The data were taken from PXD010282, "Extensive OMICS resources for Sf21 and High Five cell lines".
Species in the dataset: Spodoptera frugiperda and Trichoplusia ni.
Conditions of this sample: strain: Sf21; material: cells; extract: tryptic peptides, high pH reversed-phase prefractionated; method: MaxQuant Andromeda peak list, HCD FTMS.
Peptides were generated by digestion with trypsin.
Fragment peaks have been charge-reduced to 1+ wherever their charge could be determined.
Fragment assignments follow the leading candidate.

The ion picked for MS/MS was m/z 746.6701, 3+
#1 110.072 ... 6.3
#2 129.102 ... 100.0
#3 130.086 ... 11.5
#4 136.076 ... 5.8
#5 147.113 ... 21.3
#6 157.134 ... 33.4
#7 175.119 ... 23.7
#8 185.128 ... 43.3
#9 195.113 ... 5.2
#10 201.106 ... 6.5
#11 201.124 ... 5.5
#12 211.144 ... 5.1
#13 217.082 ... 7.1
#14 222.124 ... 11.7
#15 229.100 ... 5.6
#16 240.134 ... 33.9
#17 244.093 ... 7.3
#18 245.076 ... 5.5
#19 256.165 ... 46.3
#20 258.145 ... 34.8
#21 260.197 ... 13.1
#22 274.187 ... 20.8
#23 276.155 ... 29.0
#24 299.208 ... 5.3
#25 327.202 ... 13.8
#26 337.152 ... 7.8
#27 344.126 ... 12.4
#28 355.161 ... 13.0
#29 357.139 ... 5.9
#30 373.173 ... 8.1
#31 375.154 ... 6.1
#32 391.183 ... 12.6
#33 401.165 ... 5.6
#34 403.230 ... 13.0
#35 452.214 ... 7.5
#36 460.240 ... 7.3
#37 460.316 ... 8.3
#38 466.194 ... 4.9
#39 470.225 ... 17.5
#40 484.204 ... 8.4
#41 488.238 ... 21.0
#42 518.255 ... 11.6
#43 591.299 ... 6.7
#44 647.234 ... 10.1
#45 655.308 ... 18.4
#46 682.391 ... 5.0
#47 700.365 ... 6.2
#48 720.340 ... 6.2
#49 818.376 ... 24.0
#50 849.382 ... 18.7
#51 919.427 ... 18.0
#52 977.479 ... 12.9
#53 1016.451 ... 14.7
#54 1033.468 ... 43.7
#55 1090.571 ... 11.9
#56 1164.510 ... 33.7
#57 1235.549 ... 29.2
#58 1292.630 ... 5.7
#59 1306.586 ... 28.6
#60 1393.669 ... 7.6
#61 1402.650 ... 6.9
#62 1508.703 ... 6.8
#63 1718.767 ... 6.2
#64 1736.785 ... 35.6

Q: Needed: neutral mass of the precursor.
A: Taking the proton mass 1.00728 off the m/z and then multiplying by 3 gives 2236.988 Da.

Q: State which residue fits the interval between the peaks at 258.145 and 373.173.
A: Taking the difference yields 115.028, in agreement with aspartate (D), residue mass 115.027.

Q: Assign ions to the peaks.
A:
y1	147.113
y2	276.155
y3	391.183
y5	591.299
y6	720.340
y7	849.382
y8	977.479
y9	1090.571
y11	1292.630
y12	1393.669
y13	1508.703
y15	1736.785
b2	258.145
b3	373.173
y1-H2O	129.102
y1-NH3	130.086
y15-H2O	1718.767
b2-H2O	240.134
b3-H2O	355.161
b4-H2O	484.204
b6-NH3++	357.139
internal PMD	344.126
internal KDEP	470.225
internal KEET	488.238
internal PMDTSD	647.234

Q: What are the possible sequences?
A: EKDEPMDTSDIKEETVDEK (99%)